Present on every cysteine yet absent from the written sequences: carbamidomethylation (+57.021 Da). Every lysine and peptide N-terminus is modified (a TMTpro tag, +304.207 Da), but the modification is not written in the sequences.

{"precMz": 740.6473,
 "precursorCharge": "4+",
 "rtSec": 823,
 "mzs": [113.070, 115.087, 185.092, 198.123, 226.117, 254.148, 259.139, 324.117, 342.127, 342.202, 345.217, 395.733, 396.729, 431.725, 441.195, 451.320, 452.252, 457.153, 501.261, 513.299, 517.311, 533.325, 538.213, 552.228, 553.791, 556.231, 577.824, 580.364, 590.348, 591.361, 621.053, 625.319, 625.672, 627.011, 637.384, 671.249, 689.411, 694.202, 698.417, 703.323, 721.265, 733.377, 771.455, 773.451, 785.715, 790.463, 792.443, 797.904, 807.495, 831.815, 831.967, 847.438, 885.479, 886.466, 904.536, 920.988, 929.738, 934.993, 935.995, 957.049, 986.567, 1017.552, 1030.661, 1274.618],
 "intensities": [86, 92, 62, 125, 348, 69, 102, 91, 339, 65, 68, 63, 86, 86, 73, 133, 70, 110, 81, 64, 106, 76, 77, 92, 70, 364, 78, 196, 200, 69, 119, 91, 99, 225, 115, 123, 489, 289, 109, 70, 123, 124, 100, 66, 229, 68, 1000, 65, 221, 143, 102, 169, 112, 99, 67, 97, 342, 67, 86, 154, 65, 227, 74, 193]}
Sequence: DLGVTR[Deamidated]LLDPEDVDVPQPDEK (40%); or something unlisted (60%)
Assigned peaks:
324.117  DPE-H2O internal
342.127  DPE internal
342.202  LLD internal
396.729  y4 2+
441.195  PEDV internal
451.320  y1
457.153  DPED internal
533.325  b2
580.364  y2
590.348  b3
689.411  b4
790.463  b5
792.443  y4
1017.552  y6

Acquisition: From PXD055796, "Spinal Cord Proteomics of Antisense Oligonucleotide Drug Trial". The biological material was derived from Homo sapiens. Sample details: run type: fraction series; material: spinal cord tissue; extract: high-pH reversed-phase peptide fraction; fraction: 58. Protease used: trypsin. The mass spectrometer used was Orbitrap Astral, with HCD as the fragmentation method.